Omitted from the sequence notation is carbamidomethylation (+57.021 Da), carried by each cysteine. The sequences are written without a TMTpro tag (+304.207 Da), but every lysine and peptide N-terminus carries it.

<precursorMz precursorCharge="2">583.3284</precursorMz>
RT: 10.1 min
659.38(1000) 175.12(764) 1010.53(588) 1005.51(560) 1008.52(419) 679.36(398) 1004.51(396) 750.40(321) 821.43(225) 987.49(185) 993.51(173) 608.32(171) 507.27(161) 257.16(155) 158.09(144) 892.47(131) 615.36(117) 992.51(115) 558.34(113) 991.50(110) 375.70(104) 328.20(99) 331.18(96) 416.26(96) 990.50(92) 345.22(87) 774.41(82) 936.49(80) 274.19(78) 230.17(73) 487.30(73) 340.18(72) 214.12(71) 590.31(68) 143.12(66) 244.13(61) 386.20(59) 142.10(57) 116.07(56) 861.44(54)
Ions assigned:
y1+ +R: 175.12
y2+ +V: 274.19
y3+ +A: 345.22
y4+ +A: 416.26
y5+ +A: 487.30
y6+ +A: 558.34
y7+ +T: 659.38
y8+ +D: 774.41
b2+ +SD: 507.27
b3+ +T: 608.32
b4+ +A: 679.36
b5+ +A: 750.40
b6+ +A: 821.43
b7+ +A: 892.47
y1-NH3+: 158.09
y2-NH3+: 257.16
y3-NH3+: 328.20
b3-H2O+: 590.31
internal AAA: 214.12
internal TAA: 244.13
Ranked matches:
1) SDTAAAAVR - 99%
Chemical formula: C42[13C]7H85N13[15N]2O17; Protein match: Ubiquitin-like modifier-activating enzyme 1 (Uba1, Q02053); Organism: Mus musculus

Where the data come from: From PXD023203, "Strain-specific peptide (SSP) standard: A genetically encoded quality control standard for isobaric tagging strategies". Taxon: Mus musculus. Recorded for this sample: material: liver; mixed channels: liver from 8 mouse strains (129S1/SvImJ, A/J, C57BL/6J, CAST/EiJ, NOD/ShiLtJ, NZO/HlLtJ, PWK/PhJ, WSB/EiJ). The digesting enzyme was trypsin. Fragmentation: HCD; instrument: Orbitrap Eclipse.